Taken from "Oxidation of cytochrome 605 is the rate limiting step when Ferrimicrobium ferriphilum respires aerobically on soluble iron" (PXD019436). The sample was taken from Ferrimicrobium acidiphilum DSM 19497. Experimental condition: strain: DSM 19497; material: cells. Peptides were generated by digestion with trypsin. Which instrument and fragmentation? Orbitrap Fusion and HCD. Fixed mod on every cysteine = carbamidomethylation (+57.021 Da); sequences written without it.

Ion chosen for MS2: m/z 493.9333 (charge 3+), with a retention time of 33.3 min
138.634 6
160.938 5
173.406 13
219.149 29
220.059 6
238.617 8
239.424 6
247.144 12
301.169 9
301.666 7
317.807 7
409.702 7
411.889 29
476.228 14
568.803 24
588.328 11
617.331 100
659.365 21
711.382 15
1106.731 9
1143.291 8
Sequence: FVPPSGHVAGVWAR (strong)
Modifications: none; Molecular formula: C70H102N20O16; Explained intensity: 69%; Bond coverage: 4 of 13; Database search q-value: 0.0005; Protein: Phage tail sheath protein (FEAC_28460, A0A0D8FR14); Protein positions: 336-349; Neutral mass: 1478.778 Da; Stretches of unproven order: F1-V2, P4-V8, G10-R14
Fragment annotation: 219.149 -> a2, 247.144 -> b2, 411.889 -> y12^3, 476.228 -> int(PPSGH), 568.803 -> y11^2, 588.328 -> y5, 617.331 -> y12^2, 659.365 -> y6